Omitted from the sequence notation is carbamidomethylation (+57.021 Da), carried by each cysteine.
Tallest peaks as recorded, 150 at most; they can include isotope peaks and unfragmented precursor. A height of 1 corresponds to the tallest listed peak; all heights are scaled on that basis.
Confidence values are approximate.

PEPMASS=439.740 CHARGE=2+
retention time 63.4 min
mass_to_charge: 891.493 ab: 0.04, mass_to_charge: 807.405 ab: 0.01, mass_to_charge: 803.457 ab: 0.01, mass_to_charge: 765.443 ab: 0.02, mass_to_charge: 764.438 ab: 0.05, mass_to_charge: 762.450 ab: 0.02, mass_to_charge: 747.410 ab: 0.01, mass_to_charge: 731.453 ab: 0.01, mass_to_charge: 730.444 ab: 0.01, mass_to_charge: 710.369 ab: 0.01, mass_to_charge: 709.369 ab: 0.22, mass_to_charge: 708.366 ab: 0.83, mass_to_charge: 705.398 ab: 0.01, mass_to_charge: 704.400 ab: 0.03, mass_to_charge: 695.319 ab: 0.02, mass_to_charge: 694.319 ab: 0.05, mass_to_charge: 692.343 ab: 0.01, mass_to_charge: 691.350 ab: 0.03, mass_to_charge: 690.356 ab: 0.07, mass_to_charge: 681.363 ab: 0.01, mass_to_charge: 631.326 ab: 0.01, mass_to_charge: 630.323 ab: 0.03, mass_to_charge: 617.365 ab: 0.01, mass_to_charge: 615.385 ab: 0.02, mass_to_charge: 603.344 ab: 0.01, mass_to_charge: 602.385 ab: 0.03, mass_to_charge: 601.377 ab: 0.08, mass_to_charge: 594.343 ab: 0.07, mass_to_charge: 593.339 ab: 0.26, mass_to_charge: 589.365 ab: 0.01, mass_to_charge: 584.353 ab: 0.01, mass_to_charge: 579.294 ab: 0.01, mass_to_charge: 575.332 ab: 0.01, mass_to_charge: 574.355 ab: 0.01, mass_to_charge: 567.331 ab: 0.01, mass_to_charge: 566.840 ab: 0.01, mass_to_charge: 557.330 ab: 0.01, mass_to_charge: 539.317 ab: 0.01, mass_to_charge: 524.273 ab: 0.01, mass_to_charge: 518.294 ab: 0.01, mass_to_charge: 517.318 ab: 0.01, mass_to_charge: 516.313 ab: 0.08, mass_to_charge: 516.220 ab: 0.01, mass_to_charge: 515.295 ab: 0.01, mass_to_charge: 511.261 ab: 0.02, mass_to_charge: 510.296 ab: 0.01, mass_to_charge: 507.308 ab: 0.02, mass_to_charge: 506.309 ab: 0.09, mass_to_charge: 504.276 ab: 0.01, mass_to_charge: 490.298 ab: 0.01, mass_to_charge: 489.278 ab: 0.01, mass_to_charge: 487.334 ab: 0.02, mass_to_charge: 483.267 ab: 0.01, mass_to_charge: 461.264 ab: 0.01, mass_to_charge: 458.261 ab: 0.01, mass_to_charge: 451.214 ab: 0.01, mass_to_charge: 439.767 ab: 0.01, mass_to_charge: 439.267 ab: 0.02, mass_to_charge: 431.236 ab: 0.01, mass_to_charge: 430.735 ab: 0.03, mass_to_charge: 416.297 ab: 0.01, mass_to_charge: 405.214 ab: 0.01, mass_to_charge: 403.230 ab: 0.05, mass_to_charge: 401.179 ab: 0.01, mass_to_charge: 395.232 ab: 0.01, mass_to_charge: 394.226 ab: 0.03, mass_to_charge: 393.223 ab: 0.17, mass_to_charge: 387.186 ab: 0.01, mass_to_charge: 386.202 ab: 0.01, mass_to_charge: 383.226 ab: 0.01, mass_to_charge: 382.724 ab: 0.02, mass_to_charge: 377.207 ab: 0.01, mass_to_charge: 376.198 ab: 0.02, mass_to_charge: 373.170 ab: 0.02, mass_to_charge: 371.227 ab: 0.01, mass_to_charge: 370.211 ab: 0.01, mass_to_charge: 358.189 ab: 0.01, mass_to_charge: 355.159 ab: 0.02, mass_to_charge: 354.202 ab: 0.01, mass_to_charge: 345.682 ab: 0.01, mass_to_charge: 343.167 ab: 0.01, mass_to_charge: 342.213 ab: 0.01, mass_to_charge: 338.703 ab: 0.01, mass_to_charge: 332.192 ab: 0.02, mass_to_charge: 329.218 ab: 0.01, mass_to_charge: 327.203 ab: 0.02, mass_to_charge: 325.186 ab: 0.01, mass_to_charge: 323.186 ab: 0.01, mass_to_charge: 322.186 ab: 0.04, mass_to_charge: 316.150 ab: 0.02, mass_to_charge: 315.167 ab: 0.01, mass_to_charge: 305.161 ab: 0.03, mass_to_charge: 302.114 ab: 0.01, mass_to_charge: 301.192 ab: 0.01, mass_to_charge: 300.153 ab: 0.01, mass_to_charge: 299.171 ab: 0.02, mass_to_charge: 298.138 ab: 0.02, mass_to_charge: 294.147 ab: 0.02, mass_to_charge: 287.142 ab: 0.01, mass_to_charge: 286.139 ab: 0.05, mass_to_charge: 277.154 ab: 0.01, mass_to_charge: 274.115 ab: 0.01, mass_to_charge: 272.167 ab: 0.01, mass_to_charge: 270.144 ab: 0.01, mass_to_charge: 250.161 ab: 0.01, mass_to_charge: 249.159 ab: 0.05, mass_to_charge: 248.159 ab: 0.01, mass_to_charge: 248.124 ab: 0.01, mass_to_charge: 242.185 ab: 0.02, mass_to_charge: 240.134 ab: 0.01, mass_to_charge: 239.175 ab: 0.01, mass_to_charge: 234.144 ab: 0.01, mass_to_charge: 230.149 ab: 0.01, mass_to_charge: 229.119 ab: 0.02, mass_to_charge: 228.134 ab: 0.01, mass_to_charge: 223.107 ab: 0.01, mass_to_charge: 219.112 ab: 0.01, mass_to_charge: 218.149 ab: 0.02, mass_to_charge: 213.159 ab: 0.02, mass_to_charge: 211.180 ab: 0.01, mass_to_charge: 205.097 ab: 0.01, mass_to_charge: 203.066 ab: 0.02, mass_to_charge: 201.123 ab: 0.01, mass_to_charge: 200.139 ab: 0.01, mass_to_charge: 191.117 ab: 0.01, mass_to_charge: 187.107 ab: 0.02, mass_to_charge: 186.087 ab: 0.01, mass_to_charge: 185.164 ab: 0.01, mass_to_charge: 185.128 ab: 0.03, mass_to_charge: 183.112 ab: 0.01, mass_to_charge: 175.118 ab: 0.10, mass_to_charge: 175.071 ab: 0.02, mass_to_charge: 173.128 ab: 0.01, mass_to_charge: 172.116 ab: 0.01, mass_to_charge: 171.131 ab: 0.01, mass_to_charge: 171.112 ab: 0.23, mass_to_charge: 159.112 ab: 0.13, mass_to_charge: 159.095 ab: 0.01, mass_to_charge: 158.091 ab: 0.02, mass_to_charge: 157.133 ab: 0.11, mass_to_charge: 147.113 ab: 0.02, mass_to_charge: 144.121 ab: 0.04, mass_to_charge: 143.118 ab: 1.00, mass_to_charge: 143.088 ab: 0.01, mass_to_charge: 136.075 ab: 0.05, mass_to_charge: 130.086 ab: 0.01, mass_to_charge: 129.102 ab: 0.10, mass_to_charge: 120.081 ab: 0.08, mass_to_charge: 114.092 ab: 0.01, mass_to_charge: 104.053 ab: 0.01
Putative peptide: GIDSLAFR
Probability correct: 0.99
Mods: none | Elemental formula: C39H63N11O12 | Cleavages seen: 6 of 7 | From protein: Methylmalonyl-CoA mutase small subunit (mutA, A0A414LG78) | Protein positions: 107-114 | Stretches of unproven order: G1-I2
Explained peaks:
mz,ion
175.118,y1
322.186,y2
393.223,y3
506.309,y4
593.339,y5
708.366,y6
171.112,b2
286.139,b3
373.170,b4
158.091,y1-NH3
305.161,y2-NH3
376.198,y3-NH3
489.278,y4-NH3
575.332,y5-H2O
690.356,y6-H2O
345.682,y6-H2O++
355.159,b4-H2O
143.118,a2
430.735,precursor-H2O++
157.133,internal-LA-CO
173.128,internal-SL-CO
175.071,internal-DS-CO
183.112,internal-SL-H2O
185.128,internal-LA
191.117,internal-AF-CO
201.123,internal-SL
203.066,internal-DS
219.112,internal-AF
229.119,internal-ID
298.138,internal-IDS-H2O
316.150,internal-IDS
387.186,internal-DSLA
120.081,imm(F)
144.121,a2 iso1
159.095,y1-NH3 iso1
172.116,b2 iso1
287.142,b3 iso1
323.186,y2 iso1
394.226,y3 iso1
395.232,y3 iso2
431.236,precursor-H2O++ iso1
507.308,y4 iso1
594.343,y5 iso1
709.369,y6 iso1
710.369,y6 iso2
Likely also present: SVLKEFVLANAK, 3+, precursor 440.26. Ions: y1 147.113, b2 187.107, y2 218.149, y3 332.192, y4 403.230, y5 516.313, b5 557.330, y6 615.385, b6 704.400, y7 762.450, y8 891.493

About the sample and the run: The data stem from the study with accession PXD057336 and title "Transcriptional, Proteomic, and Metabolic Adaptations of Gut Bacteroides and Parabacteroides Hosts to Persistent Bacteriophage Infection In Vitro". Proteolysis: trypsin. Spectra from Orbitrap Exploris 480, fragmentation method HCD.